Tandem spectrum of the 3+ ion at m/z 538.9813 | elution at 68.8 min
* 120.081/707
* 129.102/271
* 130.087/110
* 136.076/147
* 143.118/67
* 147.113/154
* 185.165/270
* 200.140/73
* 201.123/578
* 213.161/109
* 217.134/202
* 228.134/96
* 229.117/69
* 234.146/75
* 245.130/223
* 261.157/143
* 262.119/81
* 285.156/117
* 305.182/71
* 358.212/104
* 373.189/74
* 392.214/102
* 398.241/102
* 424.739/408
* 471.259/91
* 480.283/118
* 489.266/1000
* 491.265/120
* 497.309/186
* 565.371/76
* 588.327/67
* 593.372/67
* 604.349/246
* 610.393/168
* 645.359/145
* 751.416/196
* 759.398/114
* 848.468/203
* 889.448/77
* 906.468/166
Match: VLGLNIVFNGVPSASK
Match probability: 0.99
Mods: none
Elemental formula: C74H123N19O21
Monoisotopic mass: 1613.9141 Da
Bonds covered: 12 of 15
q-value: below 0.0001
Observed mass: 1613.922 Da
Ion assignments: y5 = 489.266; F immonium = 120.081; y1-H2O = 129.102; a2 = 185.165; b5 = 497.309; b6 = 610.393; y9 = 906.468; y1 = 147.113; y7 = 645.359; b5-NH3 = 480.283; int GLN = 285.156; y8 = 759.398; y1-NH3 = 130.087; b2 = 213.161; y4 = 392.214; int LGLN = 398.241; int LN = 228.134; y5-H2O = 471.259; int FN = 262.119; y9-NH3 = 889.448; y2 = 234.146; int LN-CO = 200.140; y3 = 305.182; y6 = 588.327; b6-NH3 = 593.372
Probable co-eluting peptide: DIPFLMVNK (2+, m/z 538.79): b2 = 229.117; y2 = 261.157; y4 = 491.265; y5 = 604.349; y6 = 751.416; y7 = 848.468

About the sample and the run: Organism of origin: Maribacter sp. MAR_2009_72. Cleavage enzyme: trypsin. Spectra were acquired by HCD fragmentation; the instrument was Q Exactive HF.